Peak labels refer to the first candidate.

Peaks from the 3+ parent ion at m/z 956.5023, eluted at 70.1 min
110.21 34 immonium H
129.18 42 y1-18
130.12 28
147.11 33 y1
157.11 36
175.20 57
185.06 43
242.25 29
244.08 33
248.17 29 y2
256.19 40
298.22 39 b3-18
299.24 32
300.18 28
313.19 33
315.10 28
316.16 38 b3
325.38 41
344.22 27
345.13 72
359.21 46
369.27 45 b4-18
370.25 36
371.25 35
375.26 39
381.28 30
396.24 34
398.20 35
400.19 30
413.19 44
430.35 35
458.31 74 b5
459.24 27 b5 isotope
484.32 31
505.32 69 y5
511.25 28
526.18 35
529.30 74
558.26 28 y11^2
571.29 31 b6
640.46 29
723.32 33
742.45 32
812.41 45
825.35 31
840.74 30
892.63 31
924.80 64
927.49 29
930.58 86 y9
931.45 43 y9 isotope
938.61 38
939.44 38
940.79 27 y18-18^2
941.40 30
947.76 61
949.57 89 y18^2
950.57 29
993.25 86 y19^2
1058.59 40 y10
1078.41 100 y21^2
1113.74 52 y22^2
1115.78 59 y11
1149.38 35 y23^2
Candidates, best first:
#1 LDSAALAAGISPSYINAHGKPQSIGAETK [strong]
Modifications: none | Molecular formula: C125H203N35O42 | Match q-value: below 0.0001

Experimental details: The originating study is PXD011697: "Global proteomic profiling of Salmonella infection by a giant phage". Sample from Salmonella phage SPN3US. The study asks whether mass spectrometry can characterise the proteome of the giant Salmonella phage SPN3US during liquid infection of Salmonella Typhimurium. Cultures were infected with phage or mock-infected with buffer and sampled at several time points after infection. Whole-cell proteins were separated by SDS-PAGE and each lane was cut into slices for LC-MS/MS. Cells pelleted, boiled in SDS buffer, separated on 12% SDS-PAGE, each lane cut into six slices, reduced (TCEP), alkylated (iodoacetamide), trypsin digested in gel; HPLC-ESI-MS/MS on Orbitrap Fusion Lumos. Sample conditions: material: cells; medium: M9CA medium with glucose. Protease used: trypsin. The peptides were measured on Orbitrap Fusion Lumos. Fragments were measured at unit resolution, so match them within 0.5 m/z.